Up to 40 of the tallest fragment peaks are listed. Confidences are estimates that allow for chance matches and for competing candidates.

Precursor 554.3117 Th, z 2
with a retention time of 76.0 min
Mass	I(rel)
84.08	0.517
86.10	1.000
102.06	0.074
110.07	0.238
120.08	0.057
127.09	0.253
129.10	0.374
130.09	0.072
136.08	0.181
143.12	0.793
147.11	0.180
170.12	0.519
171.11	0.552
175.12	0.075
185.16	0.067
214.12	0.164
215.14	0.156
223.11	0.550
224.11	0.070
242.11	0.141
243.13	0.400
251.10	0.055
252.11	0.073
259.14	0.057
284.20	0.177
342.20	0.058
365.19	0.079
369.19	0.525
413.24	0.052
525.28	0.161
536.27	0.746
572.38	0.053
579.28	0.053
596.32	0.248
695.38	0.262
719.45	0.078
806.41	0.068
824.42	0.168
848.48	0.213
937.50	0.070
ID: AVLEVAGVHNV
Estimated probability: 99%
Also possible: none close
Modified residues: none
Intensity explained: 56%
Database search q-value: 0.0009
Neutral mass: 1106.609 Da
Residues whose order the peaks leave open: A1-V2, G7-V8, H9-V11
Ions assigned:
86.10 → imm(L/I)
143.12 → a2
171.11 → b2
369.19 → y3
243.13 → int(LE)
695.38 → y7
596.32 → y6
110.07 → imm(H)
284.20 → b3
824.42 → y8
214.12 → y2-H2O
525.28 → y5
215.14 → int(LE-CO)
365.19 → int(AGVH)
102.06 → imm(E)
252.11 → int(HN)
937.50 → y9
806.41 → y8-H2O
342.20 → int(VLE)
579.28 → y6-NH3
413.24 → b4

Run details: Cleaved with trypsin. These are HCD spectra acquired on Q Exactive HF.